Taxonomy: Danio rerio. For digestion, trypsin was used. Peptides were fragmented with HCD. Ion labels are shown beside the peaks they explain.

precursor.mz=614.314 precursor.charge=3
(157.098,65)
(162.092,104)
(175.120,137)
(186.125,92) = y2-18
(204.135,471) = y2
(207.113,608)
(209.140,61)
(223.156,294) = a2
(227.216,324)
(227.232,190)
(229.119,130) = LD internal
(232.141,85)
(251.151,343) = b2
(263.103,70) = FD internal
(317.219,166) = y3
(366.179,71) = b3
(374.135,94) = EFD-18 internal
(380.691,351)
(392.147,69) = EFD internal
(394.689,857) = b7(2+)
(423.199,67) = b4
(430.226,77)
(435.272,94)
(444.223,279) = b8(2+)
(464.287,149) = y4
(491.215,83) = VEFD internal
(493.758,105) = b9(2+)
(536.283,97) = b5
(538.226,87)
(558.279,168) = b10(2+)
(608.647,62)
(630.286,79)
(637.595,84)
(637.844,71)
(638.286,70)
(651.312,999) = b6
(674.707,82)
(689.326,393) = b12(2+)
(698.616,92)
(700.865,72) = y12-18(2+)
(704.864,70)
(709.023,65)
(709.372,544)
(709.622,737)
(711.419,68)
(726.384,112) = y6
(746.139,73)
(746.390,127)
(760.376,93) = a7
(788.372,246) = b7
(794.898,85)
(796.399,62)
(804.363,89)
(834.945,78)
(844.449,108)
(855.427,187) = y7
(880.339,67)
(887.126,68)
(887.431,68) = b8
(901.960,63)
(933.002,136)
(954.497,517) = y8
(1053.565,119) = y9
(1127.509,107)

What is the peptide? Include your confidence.
* HLDGLDHVVEFDFLGK, probability 99%

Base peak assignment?
The peak at m/z 651.312 is the ion b6, which here means the first 6 residues (HLDGLD), charge 1+.

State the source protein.
DNA topoisomerase I, mitochondrial isoform X1 (top1mt, A0AC58IQ20), residues 594 to 609.

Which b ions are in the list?
b2, b3, b4, b5, b6, b7, b8, b9, b10 and b12.

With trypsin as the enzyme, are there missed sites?
It has none.